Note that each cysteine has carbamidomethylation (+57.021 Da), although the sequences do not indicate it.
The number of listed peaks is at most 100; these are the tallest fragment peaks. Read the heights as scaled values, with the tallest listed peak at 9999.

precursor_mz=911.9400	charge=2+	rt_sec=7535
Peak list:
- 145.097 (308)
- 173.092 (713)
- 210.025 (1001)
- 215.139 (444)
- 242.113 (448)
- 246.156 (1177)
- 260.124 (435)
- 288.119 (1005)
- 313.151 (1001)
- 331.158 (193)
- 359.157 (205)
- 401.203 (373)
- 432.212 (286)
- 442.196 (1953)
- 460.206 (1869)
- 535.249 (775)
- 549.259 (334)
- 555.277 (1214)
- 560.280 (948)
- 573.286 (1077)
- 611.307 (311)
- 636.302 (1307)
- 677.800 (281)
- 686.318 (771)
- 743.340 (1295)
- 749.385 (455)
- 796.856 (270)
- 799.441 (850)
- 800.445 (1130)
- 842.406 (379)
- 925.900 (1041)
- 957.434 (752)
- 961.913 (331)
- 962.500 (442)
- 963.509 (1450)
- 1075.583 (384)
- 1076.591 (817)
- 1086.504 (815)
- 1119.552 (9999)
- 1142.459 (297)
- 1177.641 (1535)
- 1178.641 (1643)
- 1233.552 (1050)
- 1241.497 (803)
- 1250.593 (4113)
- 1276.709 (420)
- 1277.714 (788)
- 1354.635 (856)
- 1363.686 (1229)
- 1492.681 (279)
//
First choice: TASAEIMPCLLTCVEK [0.99]
PTMs: only the fixed ones
Elemental formula: C76H131N19O26S3
Calculated mass: 1821.8675 Da
Precursor mass error: -1.1 ppm
Matched intensity: 60%
Cleavages seen: 9 of 15
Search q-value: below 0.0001
Source protein: Importin N-terminal domain-containing protein (imb-3, Q9N5V3)
Organism: Caenorhabditis elegans
Measured neutral mass: 1821.865 Da
Fragment annotation: 1119.55 = y9 | 1250.59 = y10 | 442.20 = b5-H2O | 460.21 = b5 | 636.30 = y5 | 1363.69 = y11 | 555.28 = b6-H2O | 573.29 = b6 | 288.12 = internal SAE | 313.15 = b4-H2O | 560.28 = y9++ | 535.25 = y4 | 686.32 = b7-H2O | 173.09 = b2 | 749.39 = y6 | 242.11 = b3-H2O | 215.14 = internal LT | 260.12 = b3 | 401.20 = internal SAEI | 145.10 = a2 | 432.21 = a5 | 359.16 = internal ASAE | 331.16 = b4

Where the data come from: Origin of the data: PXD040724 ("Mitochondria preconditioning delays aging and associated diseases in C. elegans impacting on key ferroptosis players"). Species: Caenorhabditis elegans. Experimental condition: material: whole worms; extract: tryptic digest of worm lysate. Protein digestion was performed with trypsin. Acquired on Q Exactive.